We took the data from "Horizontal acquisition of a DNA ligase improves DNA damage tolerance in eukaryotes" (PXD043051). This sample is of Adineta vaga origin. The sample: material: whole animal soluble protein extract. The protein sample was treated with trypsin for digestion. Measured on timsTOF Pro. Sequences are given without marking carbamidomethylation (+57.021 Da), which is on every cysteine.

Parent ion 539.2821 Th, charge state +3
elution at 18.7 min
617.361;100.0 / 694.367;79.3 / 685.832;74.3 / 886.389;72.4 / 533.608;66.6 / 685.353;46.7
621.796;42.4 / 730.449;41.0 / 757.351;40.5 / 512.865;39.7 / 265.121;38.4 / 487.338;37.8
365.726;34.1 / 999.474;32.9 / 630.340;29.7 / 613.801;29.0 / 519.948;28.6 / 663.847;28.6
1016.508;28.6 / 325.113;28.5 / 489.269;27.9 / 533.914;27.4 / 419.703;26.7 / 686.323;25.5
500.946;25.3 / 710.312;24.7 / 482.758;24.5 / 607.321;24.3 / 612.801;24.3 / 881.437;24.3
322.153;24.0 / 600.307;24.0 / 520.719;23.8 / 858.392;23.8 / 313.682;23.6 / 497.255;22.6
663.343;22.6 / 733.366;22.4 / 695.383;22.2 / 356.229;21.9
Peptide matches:
1) DIERNEELKDQVK | almost certain, 99%
PTMs: none
Theoretical neutral mass: 1614.8213 Da
Mass error: +2.0 ppm
Explained intensity: 52%
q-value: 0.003
Measured neutral mass: 1614.824 Da
Peak annotations: 356.229 is y3-H2O, 365.726 is y6^2, 489.269 is y4, 533.608 is precursor-NH3^3, 612.801 is b10-H2O^2, 617.361 is y5, 621.796 is b10^2, 685.353 is y11-H2O^2, 685.832 is b11^2, 694.367 is y11^2, 730.449 is y6, 757.351 is b6, 858.392 is a7, 886.389 is b7, 999.474 is b8